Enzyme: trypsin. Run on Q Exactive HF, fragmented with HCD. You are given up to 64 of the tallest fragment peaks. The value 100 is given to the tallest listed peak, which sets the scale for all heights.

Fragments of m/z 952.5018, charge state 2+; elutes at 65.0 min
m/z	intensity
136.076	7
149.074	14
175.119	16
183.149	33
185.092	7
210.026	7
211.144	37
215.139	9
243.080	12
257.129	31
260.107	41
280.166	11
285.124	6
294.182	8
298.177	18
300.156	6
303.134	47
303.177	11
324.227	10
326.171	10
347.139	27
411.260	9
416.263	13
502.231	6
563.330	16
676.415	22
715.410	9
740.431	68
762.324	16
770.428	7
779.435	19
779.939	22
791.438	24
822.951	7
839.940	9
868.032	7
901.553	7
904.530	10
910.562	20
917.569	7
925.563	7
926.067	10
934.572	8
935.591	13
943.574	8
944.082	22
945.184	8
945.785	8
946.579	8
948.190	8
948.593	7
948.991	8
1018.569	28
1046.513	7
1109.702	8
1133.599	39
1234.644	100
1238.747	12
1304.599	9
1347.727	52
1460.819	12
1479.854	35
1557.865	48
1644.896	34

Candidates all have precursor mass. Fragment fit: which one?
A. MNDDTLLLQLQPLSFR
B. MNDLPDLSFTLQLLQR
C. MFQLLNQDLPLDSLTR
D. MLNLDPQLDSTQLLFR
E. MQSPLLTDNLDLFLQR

E = MQSPLLTDNLDLFLQR.

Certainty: firm, 99%
Labelled peaks:
y1	175.119
y2	303.177
y3	416.263
y4	563.330
y5	676.415
y6	791.438
y7	904.530
y8	1018.569
y9	1133.599
y10	1234.644
y11	1347.727
y12	1460.819
y13	1557.865
y13²⁺	779.435
y14	1644.896
y14²⁺	822.951
b2	260.107
b3	347.139
y13-H2O²⁺	770.428
b2-NH3	243.080
int PL-CO	183.149
int SP	185.092
int PL	211.144
int LT	215.139
int SPL-H2O	280.166
int SPL	298.177
int PLL	324.227
int SPLL	411.260
y13²⁺ isotope	779.939